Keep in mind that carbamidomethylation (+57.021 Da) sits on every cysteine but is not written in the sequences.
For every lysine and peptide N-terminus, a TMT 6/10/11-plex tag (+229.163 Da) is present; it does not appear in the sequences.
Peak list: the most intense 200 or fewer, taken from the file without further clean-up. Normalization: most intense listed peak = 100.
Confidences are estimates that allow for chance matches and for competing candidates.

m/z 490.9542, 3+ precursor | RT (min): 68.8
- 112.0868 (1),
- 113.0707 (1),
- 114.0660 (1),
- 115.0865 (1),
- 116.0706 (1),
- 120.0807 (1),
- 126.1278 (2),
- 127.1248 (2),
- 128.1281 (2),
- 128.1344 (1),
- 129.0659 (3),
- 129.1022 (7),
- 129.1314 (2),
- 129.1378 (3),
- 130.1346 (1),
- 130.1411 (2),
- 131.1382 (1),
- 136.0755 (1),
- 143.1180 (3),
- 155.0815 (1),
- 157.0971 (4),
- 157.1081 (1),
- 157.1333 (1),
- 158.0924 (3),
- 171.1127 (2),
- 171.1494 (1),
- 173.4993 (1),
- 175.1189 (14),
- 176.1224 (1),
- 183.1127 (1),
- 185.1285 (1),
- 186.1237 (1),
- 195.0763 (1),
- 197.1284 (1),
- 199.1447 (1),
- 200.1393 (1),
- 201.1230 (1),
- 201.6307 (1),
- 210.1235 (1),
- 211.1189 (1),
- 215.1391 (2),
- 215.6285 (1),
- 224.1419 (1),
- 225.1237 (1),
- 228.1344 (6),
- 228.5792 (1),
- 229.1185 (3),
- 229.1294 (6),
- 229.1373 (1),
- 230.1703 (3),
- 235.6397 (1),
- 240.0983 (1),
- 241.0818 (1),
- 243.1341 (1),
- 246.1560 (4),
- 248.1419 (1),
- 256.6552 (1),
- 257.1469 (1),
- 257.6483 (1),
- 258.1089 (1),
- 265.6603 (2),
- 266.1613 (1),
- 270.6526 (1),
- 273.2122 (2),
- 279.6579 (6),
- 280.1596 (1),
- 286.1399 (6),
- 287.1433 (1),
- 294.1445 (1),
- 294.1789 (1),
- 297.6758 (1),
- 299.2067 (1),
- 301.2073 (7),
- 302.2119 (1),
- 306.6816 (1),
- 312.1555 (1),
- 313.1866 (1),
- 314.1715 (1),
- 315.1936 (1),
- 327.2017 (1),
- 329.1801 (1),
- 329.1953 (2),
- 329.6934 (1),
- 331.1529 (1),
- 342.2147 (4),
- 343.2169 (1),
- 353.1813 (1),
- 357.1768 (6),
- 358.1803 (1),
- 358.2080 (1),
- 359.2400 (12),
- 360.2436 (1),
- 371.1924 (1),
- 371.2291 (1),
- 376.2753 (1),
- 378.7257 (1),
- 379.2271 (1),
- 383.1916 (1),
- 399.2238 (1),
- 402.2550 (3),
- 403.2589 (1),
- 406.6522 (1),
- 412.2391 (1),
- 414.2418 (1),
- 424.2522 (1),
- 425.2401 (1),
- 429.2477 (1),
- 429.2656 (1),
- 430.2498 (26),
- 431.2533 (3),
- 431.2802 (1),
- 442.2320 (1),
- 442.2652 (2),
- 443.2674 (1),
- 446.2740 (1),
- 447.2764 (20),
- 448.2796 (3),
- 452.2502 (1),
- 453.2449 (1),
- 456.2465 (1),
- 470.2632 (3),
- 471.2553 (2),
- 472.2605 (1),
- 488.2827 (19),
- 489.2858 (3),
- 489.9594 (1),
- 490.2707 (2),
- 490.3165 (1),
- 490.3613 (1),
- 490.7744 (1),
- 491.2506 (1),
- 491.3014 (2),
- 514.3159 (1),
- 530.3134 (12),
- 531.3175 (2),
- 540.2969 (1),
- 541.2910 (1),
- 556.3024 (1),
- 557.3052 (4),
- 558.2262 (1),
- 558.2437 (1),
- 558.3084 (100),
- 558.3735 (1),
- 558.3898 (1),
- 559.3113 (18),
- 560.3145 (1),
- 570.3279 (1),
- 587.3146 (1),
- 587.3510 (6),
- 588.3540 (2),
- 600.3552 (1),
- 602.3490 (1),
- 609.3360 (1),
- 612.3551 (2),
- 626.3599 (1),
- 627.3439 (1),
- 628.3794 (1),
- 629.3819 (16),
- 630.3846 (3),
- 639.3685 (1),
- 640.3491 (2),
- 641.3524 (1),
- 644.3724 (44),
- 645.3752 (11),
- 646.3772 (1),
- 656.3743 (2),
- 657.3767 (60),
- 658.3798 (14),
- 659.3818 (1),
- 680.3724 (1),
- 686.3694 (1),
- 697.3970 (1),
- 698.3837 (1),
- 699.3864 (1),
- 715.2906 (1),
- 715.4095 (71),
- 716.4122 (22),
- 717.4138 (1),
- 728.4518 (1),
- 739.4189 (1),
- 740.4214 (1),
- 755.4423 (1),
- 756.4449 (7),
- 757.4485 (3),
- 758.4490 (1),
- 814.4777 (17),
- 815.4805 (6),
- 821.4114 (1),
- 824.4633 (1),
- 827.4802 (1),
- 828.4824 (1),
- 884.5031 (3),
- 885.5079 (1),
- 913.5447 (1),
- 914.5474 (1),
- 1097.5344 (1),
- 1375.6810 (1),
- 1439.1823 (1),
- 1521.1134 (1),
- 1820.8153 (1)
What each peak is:
ion	m/z
b3	558.3084
y7	715.4095
b4	657.3767
y6	644.3724
b2	430.2498
y7 isotope	716.4122
y4	488.2827
b3 isotope	559.3113
y8	814.4777
a4	629.3819
b4 isotope	658.3798
y1	175.1189
y3	359.2400
a3	530.3134
y6 isotope	645.3752
b5	756.4449
b1	301.2073
internal GV-CO	129.1022
y2-NH3	229.1294
internal EQV	357.1768
y8 isotope	815.4805
y5	587.3510
internal QV	228.1344
internal GVE	286.1399
internal GV	157.0971
y2	246.1560
y3-NH3	342.2147
b2 isotope	431.2533
y1-NH3	158.0924
cleaved tag	230.1703
internal VE	229.1185
a2	402.2550
a4 isotope	630.3846
y4 isotope	489.2858
b7	884.5031
internal AG	129.0659
b5 isotope	757.4485
internal VA-CO	143.1180
tag reporter	129.1378
tag reporter	126.1278
internal VA	171.1127
a3 isotope	531.3175
tag reporter	129.1314
tag reporter	127.1248
tag reporter	128.1281
a1	273.2122
b4-NH3	640.3491
y4-NH3	471.2553
internal EL-CO	215.1391
tag reporter	130.1411
y5 isotope	588.3540
internal EL	243.1341
b6	827.4802
internal GVEL	399.2238
internal VV-CO	171.1494
y9	913.5447
tag reporter	131.1382
internal LA	185.1285
y7 2nd isotope	717.4138
imm. R-NH3	112.0868
y3 isotope	360.2436
y7-NH3	698.3837
b7 isotope	885.5079
y7-H2O	697.3970
y6-NH3	627.3439
a5	728.4518
internal QV-CO	200.1393
tag reporter	128.1344
b1 isotope	302.2119
internal VE-CO	201.1230
internal VV	199.1447
internal EQ-H2O	240.0983
internal EQ	258.1089
y6 2nd isotope	646.3772
b5-NH3	739.4189
y1 isotope	176.1224
b3 2nd isotope	560.3145
internal LA-CO	157.1333
internal ELA	314.1715
y1-H2O	157.1081
internal EQV isotope	358.1803
internal QVV	327.2017
y5(2+)	294.1789
b3-H2O	540.2969
internal GVE isotope	287.1433
b6 isotope	828.4824
tag reporter	130.1346
b4 2nd isotope	659.3818
b4-NH3 isotope	641.3524
b2-H2O	412.2391
y6-H2O	626.3599
y3-NH3 isotope	343.2169
internal EQVV	456.2465
internal EL-H2O	225.1237
a2 isotope	403.2589
y4-NH3 isotope	472.2605
y9 isotope	914.5474
y7-NH3 isotope	699.3864
y4-H2O(2+)	235.6397
y5-NH3	570.3279
b5-NH3 isotope	740.4214
y7(2+)	358.2080
b4-H2O	639.3685
b5 2nd isotope	758.4490
Putative IDs:
- AEQVVAGVELAR, probability 99%
Modifications: only the fixed ones
Calculated monoisotopic mass: 1469.8405 Da
Error: +0.2 ppm
Share of listed intensity explained: 87%
Bond coverage: 11 of 11
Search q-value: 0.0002
Residues the ladder does not order: none

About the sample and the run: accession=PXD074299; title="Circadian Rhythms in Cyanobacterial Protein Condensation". The biological material was derived from Synechococcus elongatus PCC 7942 = FACHB-805. Recorded for this sample: strain: PCC 7942; time: dawn; extract: soluble supernatant fraction. Proteins were subjected to digestion with trypsin. Fragmentation by HCD; spectra measured on Orbitrap Fusion Lumos.